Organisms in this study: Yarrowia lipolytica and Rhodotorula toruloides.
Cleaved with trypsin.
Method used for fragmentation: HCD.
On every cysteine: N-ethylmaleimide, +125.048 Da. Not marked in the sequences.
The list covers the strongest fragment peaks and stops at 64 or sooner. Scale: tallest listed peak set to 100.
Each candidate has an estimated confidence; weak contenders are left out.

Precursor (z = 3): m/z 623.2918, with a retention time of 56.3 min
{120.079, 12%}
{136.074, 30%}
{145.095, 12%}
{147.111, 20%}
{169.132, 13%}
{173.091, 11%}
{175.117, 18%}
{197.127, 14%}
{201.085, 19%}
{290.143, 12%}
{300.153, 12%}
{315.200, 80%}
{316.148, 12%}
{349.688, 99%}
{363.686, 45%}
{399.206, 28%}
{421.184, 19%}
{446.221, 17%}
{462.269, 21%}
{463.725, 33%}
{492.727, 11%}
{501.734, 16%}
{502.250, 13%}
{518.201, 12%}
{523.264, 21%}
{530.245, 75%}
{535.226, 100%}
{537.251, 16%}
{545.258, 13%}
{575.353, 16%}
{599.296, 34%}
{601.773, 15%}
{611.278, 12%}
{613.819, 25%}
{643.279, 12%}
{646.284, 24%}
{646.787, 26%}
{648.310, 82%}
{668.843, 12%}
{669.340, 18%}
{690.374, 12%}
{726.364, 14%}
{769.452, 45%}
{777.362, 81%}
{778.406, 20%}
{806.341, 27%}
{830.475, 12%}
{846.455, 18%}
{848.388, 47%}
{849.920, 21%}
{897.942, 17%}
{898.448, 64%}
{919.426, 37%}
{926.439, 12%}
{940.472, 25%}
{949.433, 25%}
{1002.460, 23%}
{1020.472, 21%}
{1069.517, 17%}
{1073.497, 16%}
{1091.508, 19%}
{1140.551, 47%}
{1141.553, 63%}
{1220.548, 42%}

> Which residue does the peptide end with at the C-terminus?
R, that is, arginine.

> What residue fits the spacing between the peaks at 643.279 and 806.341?
Taking the difference yields 163.062, in agreement with tyrosine (Y), residue mass 163.063.

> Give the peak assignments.
175.117 (y1) | 290.143 (y2) | 421.184 (y3) | 535.226 (y4) | 648.310 (y5) | 848.388 (y7) | 949.433 (y8) | 643.279 (b6) | 806.341 (b7) | 919.426 (b8) | 1020.472 (b9) | 1091.508 (b10) | 1220.548 (b11) | 518.201 (y4-NH3) | 316.148 (y5-NH3^2+) | 1002.460 (b9-H2O) | 501.734 (b9-H2O^2+) | 1073.497 (b10-H2O) | 537.251 (b10-H2O^2+) | 601.773 (b11-H2O^2+) | 136.074 (Y immonium)

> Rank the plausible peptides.
SGTPHYYLTAEINMDR, 0.99

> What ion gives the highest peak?
m/z 535.226 is assigned as y4, that is, the last 4 residues (NMDR), charge 1+.

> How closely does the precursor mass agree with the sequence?
By calculation the m/z is 623.2930, which means an error of -1.9 ppm.